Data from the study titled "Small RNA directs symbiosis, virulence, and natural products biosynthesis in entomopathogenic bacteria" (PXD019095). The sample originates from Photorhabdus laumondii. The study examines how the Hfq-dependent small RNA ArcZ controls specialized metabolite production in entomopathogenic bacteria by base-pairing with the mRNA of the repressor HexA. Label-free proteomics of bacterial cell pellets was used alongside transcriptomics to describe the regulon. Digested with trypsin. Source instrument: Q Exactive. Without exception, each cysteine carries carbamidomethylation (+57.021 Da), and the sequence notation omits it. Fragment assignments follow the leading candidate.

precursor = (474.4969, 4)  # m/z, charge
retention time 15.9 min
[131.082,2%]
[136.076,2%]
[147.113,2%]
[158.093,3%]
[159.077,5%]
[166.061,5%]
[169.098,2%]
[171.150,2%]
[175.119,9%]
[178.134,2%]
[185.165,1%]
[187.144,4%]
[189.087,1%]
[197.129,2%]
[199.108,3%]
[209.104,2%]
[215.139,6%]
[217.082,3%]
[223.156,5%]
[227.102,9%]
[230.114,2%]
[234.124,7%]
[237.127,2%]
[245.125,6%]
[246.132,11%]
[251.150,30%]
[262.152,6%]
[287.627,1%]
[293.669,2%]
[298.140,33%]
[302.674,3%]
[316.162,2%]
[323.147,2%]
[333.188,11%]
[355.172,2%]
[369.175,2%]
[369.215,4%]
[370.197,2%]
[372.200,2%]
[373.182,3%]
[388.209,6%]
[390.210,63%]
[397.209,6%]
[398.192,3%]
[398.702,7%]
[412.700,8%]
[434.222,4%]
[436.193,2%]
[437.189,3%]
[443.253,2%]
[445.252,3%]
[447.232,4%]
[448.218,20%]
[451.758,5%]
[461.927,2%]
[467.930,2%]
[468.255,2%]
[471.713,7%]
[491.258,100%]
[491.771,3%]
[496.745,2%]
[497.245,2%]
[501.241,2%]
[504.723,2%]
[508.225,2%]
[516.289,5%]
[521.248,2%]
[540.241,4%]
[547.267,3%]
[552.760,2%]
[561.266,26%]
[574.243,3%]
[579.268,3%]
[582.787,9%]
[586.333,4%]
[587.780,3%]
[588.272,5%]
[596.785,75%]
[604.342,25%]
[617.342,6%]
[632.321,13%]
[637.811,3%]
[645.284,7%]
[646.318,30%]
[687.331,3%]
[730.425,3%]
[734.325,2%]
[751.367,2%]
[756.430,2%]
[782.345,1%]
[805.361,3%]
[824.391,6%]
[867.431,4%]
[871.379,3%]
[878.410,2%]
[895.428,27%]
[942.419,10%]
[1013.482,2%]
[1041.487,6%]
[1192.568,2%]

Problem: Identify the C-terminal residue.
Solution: Arginine (R)

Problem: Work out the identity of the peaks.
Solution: y1 +R 175.119, y2 +S 262.152, y3 +A 333.188, y4 +G 390.210, y5 +T 491.258, y5 2+ 246.132, y6 +I 604.342, y6 2+ 302.674, b2 +LH 251.150, b3 +H 388.209, b6 +ANN 687.331, b7 +H 824.391, b7 2+ 412.700, b8 +A 895.428, b8 2+ 448.218, b9 2+ +P 496.745, b10 2+ +E 561.266, b11 +A 1192.568, b11 2+ 596.785, b11 3+ 398.192, b12 2+ +V 646.318, y1-NH3 158.093, y2-NH3 245.125, y3-NH3 316.162, y4-H2O 372.200, y4-NH3 373.182, y5-H2O 2+ 237.127, y6-H2O 586.333, y6-H2O 2+ 293.669, y8-H2O 756.430, y10-H2O 2+ 491.771, b3-H2O 370.197, b8-NH3 878.410, b11-H2O 2+ 587.780, b11-NH3 2+ 588.272, b12-NH3 2+ 637.811, a2 223.156, a8 867.431, prec 3+ 632.321, internal TG-CO 131.082, internal TG 159.077, internal AP 169.098, internal IT-CO 187.144, internal IT-H2O 197.129, internal PE-CO 199.108, internal HA 209.104, internal IT 215.139, internal PE 227.102, internal TGA 230.114, internal APE 298.140, internal HAN 323.147, internal APEA 369.175, internal PEAV 397.209, internal HANN 437.189, b9 2+ M+1 497.245

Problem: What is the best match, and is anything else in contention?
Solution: LHHANNHAPEAVITGASR
Reliability: 99%
Other possibilities: n/a

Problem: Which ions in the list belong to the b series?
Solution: b2, b3, b6, b7, b8, b9, b10, b11 and b12.

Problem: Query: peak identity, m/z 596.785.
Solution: m/z 596.785 is due to b11 2+, that is, the first 11 residues (LHHANNHAPEA), charge 2+.

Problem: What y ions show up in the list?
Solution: y1, y2, y3, y4, y5 and y6.